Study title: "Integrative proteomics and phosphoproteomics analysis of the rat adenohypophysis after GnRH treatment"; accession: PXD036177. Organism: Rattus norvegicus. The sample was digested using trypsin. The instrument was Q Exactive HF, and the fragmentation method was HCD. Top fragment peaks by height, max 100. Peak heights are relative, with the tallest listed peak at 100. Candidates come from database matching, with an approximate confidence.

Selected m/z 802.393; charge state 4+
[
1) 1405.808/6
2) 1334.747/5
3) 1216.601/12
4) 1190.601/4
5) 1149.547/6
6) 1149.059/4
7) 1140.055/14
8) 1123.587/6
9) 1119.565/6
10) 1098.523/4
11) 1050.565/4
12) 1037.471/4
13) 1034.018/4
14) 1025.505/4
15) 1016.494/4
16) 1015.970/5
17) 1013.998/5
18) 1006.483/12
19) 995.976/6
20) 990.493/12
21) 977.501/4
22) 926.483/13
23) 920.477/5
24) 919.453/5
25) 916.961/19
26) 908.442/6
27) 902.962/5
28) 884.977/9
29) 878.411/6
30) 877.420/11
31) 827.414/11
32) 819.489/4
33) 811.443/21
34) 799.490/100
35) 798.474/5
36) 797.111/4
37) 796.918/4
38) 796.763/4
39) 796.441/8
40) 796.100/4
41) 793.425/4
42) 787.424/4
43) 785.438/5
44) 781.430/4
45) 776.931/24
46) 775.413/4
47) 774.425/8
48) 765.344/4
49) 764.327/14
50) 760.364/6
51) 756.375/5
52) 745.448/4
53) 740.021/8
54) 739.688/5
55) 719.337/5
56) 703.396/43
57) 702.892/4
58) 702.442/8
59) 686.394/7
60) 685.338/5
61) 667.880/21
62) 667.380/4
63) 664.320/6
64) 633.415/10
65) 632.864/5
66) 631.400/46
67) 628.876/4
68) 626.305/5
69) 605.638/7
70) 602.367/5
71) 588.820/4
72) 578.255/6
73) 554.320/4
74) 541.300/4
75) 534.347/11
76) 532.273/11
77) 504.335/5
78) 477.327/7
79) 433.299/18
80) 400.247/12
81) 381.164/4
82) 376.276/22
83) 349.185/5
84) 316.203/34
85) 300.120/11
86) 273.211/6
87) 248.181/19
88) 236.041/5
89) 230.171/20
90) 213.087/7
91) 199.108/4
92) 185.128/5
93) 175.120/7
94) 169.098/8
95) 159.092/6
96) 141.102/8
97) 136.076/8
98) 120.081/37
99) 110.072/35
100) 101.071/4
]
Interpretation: (tmt)-DNPEAAVHIFEGTHENPELIWNDSSR
Probability correct: 0.99
Competing matches: none
Modified residues: a TMT 6/10/11-plex tag on the N-terminus
Theoretical neutral mass: 3205.5268 Da
Backbone bonds with an ion: 14 of 25
Source protein: DnaJ heat shock protein family (Hsp40) member C13 (Dnajc13, A0A8I6AFJ7)
Residues: 1918-1943
Peak labels:
175.12  y1
349.19  y3
578.26  y5
764.33  y6
877.42  y7
1216.60  y10
1015.97  y17(2+)
685.34  b4
756.38  b5
827.41  b6
926.48  b7
532.27  b8(2+)
588.82  b9(2+)
626.31  b15(3+)
995.98  b16(2+)
664.32  b16(3+)
739.69  b18(3+)
110.07  imm. H
120.08  imm. F
159.09  imm. W
230.17  intact tag
740.02  b18(3+)+i